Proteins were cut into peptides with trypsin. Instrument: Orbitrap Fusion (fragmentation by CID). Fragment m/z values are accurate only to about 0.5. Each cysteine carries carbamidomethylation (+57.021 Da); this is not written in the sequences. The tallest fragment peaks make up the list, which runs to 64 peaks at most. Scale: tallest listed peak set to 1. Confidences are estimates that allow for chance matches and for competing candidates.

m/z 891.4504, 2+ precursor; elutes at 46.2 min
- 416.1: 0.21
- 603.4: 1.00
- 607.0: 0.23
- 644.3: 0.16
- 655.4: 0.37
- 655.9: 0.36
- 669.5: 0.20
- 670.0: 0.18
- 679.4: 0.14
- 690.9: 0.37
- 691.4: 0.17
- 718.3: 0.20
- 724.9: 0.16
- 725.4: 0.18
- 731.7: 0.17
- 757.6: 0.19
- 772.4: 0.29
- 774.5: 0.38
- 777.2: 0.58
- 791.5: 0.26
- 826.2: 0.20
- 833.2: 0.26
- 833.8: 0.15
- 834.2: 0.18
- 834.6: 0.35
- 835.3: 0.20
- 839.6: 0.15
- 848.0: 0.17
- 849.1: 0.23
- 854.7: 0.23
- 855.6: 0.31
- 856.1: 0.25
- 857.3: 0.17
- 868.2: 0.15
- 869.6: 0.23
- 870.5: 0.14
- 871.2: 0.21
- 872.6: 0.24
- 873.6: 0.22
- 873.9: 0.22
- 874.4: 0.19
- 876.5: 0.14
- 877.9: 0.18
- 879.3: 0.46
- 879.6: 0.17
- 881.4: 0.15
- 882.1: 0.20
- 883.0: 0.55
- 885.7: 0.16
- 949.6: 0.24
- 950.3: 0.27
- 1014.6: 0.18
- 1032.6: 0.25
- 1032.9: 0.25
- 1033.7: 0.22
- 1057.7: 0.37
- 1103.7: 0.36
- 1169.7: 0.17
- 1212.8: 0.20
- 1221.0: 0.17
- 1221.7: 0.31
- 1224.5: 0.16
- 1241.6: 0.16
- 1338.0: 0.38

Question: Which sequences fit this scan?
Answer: SNNEPHAFLQVEALGR [99%]

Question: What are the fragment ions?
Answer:
y6	644.3
y7 +Q	772.4
y8 +L	885.7
y9 +F	1032.6
y10 +A	1103.7
y12 +PH	1338.0
y12^2	669.5
b6	679.4

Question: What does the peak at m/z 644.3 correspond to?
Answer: For m/z 644.3, the assignment is y6: the last 6 residues (VEALGR), charge 1+.

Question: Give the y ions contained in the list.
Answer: y6, y7, y8, y9, y10 and y12.

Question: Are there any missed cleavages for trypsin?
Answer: No, none.